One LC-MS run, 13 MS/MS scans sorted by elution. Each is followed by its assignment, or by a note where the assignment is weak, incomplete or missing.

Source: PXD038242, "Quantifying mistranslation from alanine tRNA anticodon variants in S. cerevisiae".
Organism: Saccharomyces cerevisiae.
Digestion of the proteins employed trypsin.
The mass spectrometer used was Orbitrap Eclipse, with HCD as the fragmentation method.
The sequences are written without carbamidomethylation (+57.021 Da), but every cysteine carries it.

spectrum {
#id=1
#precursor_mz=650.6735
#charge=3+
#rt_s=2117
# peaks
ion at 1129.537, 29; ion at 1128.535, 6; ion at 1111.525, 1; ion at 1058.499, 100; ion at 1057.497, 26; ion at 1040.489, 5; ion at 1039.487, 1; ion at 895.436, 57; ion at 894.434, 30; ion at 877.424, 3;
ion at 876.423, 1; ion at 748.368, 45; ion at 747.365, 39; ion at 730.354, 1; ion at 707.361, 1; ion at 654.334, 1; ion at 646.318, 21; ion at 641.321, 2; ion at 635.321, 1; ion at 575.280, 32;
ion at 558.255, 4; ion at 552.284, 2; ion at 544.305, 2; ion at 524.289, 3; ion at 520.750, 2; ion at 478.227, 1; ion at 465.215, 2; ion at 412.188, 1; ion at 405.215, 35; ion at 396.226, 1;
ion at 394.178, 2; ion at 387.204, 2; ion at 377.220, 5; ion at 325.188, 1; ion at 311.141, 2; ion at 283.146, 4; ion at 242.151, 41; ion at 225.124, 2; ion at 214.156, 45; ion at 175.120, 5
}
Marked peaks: no assignments
Match: no confident match
Neutral mass: 1948.999 Da

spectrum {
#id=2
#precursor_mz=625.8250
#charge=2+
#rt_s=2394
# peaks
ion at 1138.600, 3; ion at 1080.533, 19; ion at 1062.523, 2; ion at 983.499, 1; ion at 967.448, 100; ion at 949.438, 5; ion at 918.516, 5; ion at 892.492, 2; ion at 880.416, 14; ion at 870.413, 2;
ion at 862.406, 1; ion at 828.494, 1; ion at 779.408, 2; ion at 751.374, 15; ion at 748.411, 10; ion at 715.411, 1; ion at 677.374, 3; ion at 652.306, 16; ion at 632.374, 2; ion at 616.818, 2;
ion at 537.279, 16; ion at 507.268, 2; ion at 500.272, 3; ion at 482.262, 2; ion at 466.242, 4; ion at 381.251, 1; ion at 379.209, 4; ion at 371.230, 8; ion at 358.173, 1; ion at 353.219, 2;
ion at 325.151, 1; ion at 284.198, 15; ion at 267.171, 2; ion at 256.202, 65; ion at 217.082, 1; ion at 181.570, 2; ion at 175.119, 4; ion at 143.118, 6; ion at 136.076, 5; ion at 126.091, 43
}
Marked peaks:
126.091  imm K(ac)-NH3
143.118  a1
175.119  y1
217.082  internal SE
256.202  a2
267.171  b2-NH3
284.198  b2
353.219  b3-H2O
371.230  b3
379.209  y3
466.242  y4
482.262  b4-H2O
500.272  b4
537.279  y5
616.818  precursor-H2O^2
652.306  y6
751.374  y7
862.406  y8-H2O
880.416  y8
949.438  y9-H2O
967.448  y9
1062.523  y10-H2O
1080.533  y10
Match: K(ac)LSEVDASGFR (prob. 99%)
Mass error: +4.1 ppm
Taxon: Saccharomyces cerevisiae
Neutral mass: 1249.635 Da
Specificity: one end was not made by the enzyme
Order not shown by the fragments: G9-F10

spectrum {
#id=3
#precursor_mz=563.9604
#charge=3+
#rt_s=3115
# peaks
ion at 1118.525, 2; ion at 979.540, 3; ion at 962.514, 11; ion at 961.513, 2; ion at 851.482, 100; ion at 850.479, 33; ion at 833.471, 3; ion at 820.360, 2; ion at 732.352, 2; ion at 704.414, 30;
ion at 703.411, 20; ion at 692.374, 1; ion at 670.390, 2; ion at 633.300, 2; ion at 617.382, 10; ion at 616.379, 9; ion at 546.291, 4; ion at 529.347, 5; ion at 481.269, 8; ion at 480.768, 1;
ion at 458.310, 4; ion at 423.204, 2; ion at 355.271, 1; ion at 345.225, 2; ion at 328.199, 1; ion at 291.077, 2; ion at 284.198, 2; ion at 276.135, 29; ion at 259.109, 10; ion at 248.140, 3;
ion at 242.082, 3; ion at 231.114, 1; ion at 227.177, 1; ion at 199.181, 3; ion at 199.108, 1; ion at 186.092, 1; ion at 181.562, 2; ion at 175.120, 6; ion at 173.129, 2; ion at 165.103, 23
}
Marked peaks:
175.120  y1
199.181  a2
227.177  b2
633.300  y10^2
732.352  y12^2
820.360  y6
1118.525  y9
Match: LLPTFGAK(ac)DYETHR (prob. 75%)
Neutral mass: 1688.859 Da

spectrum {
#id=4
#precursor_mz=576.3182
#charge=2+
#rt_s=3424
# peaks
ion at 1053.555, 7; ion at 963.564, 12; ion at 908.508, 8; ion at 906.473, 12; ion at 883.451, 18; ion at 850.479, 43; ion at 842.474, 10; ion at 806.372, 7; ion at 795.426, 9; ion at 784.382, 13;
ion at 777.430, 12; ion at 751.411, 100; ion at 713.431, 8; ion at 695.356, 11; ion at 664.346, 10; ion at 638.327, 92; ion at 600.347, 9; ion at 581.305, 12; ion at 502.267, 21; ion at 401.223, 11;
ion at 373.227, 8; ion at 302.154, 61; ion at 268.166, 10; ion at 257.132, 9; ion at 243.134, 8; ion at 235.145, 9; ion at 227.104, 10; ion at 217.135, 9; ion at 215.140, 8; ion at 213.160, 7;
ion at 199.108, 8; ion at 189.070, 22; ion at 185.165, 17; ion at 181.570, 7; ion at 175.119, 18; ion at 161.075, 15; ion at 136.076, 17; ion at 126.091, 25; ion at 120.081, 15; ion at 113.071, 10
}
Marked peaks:
136.076  imm Y
161.075  a2
175.119  y1
185.165  internal LV-CO
189.070  b2
213.160  internal LV
302.154  b3
373.227  a4
401.223  b4
581.305  y5
638.327  y6
751.411  y7
850.479  y8
963.564  y9
Match: GMLVLGSGVYR (prob. 99%)
Mass error: +4.3 ppm
Taxon: Saccharomyces cerevisiae
Neutral mass: 1150.622 Da
Specificity: one end was not made by the enzyme
Order not shown by the fragments: G1-M2, S7-Y10

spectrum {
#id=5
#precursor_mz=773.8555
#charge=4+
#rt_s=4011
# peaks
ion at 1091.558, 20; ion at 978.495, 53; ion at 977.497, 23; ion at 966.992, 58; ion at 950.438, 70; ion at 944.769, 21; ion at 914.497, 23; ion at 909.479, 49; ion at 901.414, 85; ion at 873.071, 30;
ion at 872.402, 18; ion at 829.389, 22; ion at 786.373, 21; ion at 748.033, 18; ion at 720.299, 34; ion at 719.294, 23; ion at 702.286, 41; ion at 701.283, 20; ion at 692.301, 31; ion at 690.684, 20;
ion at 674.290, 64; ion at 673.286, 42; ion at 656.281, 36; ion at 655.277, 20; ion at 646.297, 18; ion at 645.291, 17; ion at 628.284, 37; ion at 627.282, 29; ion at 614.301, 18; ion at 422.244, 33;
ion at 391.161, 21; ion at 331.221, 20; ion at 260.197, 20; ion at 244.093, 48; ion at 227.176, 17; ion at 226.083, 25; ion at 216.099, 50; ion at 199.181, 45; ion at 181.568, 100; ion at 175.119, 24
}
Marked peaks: no assignments
Match: unidentified
Neutral mass: 3091.393 Da

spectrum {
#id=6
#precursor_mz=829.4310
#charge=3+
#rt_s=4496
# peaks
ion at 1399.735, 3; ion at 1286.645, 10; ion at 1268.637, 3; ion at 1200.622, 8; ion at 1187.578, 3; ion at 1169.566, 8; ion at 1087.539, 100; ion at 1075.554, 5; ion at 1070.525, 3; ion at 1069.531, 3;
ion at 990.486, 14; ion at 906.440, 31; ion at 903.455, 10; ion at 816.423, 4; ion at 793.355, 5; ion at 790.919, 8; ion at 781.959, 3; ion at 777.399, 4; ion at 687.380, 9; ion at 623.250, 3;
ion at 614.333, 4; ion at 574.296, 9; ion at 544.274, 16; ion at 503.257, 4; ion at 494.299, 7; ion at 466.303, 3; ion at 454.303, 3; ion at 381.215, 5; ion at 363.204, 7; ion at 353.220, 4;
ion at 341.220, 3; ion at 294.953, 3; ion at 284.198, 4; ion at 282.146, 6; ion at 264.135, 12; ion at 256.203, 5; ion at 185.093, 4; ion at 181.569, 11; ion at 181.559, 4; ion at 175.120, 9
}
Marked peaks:
175.120  y1
185.093  internal PS
256.203  a2
264.135  internal PPS-H2O
282.146  internal PPS
284.198  b2
341.220  b3
381.215  internal PPSV
454.303  b4
494.299  internal PPSVI
503.257  y4
544.274  y10^2
574.296  y5
614.333  b5
687.380  y6
777.399  b6
790.919  y15^2
816.423  y7
903.455  y8
906.440  b7
990.486  y9
1069.531  y10-H2O
1087.539  y10
1169.566  b10-H2O
1187.578  b10
1200.622  y11
1268.637  b11-H2O
1286.645  b11
1399.735  b12
Match: K(ac)IGICYEPPSVIPSSELANVDR (prob. 98%)
Mass error: +7.6 ppm
Taxon: Saccharomyces cerevisiae
Neutral mass: 2485.271 Da
Specificity: one end was not made by the enzyme
Order not shown by the fragments: K1-I2, P8-S10, N19-D21

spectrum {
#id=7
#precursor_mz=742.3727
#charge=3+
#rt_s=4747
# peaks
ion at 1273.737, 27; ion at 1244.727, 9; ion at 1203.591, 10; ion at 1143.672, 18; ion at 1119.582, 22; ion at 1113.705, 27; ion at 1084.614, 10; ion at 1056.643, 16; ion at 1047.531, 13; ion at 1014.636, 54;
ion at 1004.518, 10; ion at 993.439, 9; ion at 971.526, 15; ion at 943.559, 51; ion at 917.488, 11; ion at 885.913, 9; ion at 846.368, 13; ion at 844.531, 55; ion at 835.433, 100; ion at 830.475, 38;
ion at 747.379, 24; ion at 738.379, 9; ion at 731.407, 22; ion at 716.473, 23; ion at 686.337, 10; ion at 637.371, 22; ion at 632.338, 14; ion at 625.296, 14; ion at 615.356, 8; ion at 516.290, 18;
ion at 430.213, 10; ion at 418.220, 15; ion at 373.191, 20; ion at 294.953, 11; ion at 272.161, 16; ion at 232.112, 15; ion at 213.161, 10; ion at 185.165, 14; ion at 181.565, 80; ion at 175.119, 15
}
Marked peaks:
175.119  y1
272.161  b2
418.220  y7^2
625.296  y5
686.337  b5
738.379  y6
835.433  y7
846.368  b6
993.439  b7
1119.582  y10
Match: K(ac)TDEK(ac)CFIGNIPLSEFSR (prob. 90%)
Mass error: +5.8 ppm
Neutral mass: 2224.096 Da
Order not shown by the fragments: K1-T2, D3-K5, G9-I11, S14-S17

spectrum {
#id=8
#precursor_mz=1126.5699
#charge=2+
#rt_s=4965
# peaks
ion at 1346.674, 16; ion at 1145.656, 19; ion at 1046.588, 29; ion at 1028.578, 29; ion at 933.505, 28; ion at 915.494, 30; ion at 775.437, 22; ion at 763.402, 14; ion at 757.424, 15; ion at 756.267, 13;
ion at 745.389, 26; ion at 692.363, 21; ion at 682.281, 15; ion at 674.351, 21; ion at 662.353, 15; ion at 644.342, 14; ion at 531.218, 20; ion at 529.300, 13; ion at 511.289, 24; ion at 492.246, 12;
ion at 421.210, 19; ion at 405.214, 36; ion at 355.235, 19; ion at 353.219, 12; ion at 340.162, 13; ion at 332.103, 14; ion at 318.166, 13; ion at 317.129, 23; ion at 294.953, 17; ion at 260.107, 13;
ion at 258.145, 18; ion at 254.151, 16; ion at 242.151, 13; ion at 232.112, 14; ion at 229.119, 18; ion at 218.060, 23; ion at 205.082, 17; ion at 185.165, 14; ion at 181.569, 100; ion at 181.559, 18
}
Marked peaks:
205.082  y2
254.151  b3-H2O
317.129  internal GCV
318.166  y3
332.103  internal NGC
355.235  internal AK(ac)L
405.214  internal K(ac)YA
421.210  internal SK(ac)Y
492.246  internal SK(ac)YA
511.289  b5-H2O
529.300  b5
674.351  b6-H2O
692.363  b6
745.389  b7-H2O
763.402  b7
915.494  b8-H2O
933.505  b8
1028.578  b9-H2O
1046.588  b9
1145.656  b10
Match: GTLSK(ac)YAK(ac)LVSNASNGCVLDA (prob. 40%)
Neutral mass: 2251.125 Da

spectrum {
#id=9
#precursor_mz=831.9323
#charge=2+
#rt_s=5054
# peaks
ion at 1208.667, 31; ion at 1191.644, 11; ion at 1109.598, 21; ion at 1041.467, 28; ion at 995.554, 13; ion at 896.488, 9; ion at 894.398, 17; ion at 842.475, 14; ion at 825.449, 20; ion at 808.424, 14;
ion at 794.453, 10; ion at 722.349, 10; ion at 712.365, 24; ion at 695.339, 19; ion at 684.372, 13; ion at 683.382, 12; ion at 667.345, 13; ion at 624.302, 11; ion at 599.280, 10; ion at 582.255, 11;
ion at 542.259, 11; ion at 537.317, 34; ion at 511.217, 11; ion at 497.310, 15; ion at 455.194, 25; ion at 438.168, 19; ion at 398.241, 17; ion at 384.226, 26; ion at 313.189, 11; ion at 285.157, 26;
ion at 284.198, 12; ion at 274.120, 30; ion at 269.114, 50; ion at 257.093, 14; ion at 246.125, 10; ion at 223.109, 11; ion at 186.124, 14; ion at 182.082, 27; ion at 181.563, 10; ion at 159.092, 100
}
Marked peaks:
159.092  imm W
182.082  y1
246.125  internal WS-CO
269.114  y2
274.120  internal WS
284.198  internal LK(ac)
285.157  internal K(ac)N
313.189  b3
384.226  internal K(ac)NV
398.241  internal LK(ac)N
455.194  y3
497.310  internal LK(ac)NV
542.259  b5
582.255  b6-NH3
599.280  b6
684.372  a7
695.339  b7-NH3
712.365  b7
808.424  b8-NH3
825.449  b8
995.554  b9
1109.598  b10
1191.644  b11-NH3
1208.667  b11
Match: LAQNDGLLK(ac)NVWSY (prob. 99%)
Mass error: +5.2 ppm
Neutral mass: 1661.850 Da
Specificity: one end was not made by the enzyme
Order not shown by the fragments: L1-Q3, N4-D5

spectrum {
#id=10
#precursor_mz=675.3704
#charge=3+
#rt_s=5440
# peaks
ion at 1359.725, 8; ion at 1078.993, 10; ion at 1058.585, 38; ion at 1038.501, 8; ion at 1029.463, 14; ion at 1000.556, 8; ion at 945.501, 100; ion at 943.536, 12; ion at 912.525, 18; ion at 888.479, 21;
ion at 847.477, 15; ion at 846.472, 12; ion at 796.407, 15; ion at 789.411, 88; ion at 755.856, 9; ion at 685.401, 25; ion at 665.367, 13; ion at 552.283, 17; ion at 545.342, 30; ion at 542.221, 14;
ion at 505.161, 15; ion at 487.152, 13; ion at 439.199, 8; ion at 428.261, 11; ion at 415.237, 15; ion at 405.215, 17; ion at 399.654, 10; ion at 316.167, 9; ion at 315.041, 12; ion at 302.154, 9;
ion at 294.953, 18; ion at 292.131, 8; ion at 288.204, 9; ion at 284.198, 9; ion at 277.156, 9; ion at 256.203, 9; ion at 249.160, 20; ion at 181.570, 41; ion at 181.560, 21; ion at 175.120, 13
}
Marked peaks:
175.120  y1
249.160  a2
256.203  internal K(ac)I-CO
277.156  b2
284.198  internal K(ac)I
288.204  y2
292.131  internal YQ
302.154  internal MK(ac)
405.215  b3
415.237  internal LMK(ac)
439.199  internal YQF
545.342  y4
552.283  b4
665.367  b5
789.411  y6
796.407  b6
888.479  y7
945.501  y8
1058.585  y9
1359.725  y11
Match: IYQFLMK(ac)IGVDESK(ac)LR (prob. 90%)
Mass error: +4.0 ppm
Taxon: Saccharomyces cerevisiae
Neutral mass: 2023.089 Da
Order not shown by the fragments: I1-Y2, D11-E12, S13-K14

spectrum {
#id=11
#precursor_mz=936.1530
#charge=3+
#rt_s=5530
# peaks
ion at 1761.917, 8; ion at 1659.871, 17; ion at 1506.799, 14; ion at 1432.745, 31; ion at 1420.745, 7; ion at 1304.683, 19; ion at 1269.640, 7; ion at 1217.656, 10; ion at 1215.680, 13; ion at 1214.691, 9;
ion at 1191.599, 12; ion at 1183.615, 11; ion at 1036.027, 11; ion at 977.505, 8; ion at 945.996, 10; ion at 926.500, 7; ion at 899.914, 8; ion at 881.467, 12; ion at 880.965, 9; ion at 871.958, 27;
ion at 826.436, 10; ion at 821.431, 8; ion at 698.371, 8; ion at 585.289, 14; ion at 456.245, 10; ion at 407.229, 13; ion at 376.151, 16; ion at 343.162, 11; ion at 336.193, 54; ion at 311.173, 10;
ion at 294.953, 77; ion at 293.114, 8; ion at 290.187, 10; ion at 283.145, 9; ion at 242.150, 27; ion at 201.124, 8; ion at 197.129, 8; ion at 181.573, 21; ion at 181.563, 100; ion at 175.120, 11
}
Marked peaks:
336.193  y2
343.162  b4
407.229  y3
456.245  b5
585.289  b6
698.371  b7
821.431  b15-H2O^2
826.436  b8
871.958  b16-H2O^2
880.965  b16^2
881.467  b16^2+i
1036.027  b18^2
1191.599  b11
1304.683  b12
1432.745  b13
1659.871  b15
Match: SPSALELQVHEIQGK(ac)TFYETVAK(ac)F (prob. 90%)
Mass error: +5.2 ppm
Taxon: Saccharomyces cerevisiae
Neutral mass: 2805.437 Da
Order not shown by the fragments: S1-A4, V9-E11, G14-K15, F17-Y18, E19-V21, K23-F24

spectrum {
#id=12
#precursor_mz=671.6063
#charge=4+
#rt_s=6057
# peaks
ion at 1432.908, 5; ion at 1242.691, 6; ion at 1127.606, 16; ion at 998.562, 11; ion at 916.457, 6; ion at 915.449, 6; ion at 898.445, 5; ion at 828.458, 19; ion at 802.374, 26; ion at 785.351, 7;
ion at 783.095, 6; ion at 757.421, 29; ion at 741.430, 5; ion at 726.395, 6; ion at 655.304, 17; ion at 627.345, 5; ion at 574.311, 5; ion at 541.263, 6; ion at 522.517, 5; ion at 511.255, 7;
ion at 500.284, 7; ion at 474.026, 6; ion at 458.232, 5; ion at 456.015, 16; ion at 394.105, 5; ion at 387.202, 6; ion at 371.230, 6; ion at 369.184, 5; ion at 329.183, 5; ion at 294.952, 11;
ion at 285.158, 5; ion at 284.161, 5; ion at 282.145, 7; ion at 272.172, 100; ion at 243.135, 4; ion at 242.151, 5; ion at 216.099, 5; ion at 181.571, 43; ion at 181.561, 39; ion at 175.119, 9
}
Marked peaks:
175.119  y1
216.099  internal TN
242.151  internal K(ac)A
243.135  internal IE
272.172  y2
285.158  a3
329.183  internal TNL
371.230  internal SK(ac)L
387.202  y3
500.284  y4
541.263  b5
655.304  b6
757.421  y6
785.351  b7-NH3
802.374  b7
828.458  y7
915.449  b8
916.457  b8+i
998.562  y8
1127.606  y9
Match: NPTVENFIEATNLLEK(ac)ASK(ac)LDPR (prob. 90%)
Mass error: +3.6 ppm
Taxon: Saccharomyces cerevisiae
Neutral mass: 2682.396 Da
Order not shown by the fragments: N1-E5, E9-L14, S18-K19

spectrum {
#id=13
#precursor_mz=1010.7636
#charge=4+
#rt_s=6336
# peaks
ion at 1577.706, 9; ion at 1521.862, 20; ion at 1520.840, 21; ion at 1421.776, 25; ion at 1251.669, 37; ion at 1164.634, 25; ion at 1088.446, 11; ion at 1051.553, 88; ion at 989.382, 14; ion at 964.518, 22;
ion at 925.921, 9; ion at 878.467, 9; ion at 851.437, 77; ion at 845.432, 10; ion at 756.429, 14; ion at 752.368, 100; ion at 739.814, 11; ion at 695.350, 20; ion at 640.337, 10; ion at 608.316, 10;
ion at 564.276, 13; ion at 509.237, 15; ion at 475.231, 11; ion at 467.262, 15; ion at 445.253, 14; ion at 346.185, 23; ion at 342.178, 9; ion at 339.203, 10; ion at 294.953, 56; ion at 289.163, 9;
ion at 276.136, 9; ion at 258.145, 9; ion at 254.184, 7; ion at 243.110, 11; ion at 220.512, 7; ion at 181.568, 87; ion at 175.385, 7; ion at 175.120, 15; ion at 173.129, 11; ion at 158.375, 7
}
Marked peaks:
175.120  y1
243.110  b3
258.145  internal K(ac)S
289.163  y2
342.178  internal NQV
346.185  y3
445.253  y4
467.262  internal PAGAK(ac)
608.316  y5
640.337  b7-NH3
695.350  y6
752.368  y7
756.429  b8
851.437  y8
964.518  y9
1051.553  y10
1164.634  y11
1251.669  y12
1421.776  y13
1520.840  y14
Match: ANGTTVLVGMPAGAK(ac)CCSDVFNQVVK(ac)SISIVGSYVGNR (prob. 35%)
Neutral mass: 4039.025 Da